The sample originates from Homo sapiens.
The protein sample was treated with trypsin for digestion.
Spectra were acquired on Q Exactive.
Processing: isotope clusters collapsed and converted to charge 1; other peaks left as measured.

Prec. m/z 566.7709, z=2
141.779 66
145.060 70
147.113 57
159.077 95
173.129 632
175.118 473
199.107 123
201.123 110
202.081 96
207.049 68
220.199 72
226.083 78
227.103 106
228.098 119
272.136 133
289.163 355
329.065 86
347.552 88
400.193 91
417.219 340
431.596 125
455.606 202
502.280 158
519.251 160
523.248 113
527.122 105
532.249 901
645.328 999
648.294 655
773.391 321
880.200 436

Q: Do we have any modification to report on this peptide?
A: None.

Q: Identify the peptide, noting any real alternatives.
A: ASSNQIDQNR
Reliability: confident

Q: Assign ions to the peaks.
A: b2 at 159.077, y1 at 175.118, int. SN at 202.081, b3-H2O at 228.098, y2-NH3 at 272.136, y2 at 289.163, y3-NH3 at 400.193, y3 at 417.219, y4 at 532.249, y5 at 645.328, y6 at 773.391

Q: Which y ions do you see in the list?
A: y1, y2, y3, y4, y5 and y6.